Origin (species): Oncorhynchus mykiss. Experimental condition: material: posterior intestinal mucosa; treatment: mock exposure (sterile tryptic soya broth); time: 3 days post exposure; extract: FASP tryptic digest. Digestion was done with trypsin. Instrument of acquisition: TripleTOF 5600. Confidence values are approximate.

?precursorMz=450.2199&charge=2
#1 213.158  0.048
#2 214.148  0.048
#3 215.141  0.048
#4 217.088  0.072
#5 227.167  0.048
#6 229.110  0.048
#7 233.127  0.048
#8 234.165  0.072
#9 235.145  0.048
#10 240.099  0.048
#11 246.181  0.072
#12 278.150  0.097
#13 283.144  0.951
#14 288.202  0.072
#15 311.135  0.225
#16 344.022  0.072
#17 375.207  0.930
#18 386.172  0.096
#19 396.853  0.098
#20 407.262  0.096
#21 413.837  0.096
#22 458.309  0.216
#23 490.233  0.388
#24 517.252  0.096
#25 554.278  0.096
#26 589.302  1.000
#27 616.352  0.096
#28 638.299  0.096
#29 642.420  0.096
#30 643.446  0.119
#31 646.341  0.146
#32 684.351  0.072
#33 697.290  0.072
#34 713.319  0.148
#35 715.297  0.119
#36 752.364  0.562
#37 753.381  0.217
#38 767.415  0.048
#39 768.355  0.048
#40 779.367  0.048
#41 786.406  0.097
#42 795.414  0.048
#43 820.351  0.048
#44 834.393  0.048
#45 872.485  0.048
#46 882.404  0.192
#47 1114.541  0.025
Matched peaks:
278.150: y2 +MK
375.207: y3 +P
490.233: y4 +D
589.302: y5 +V
752.364: y6 +Y
311.135: b2 +FY
283.144: a2
Possible sequences:
- FYVDPMK (confidence 0.99)
Molecular formula: C43H62N8O11S
Precursor mass error: -0.7 ppm
Matched intensity: 55%
Backbone bonds with an ion: 5 of 6
Observed mass: 898.425 Da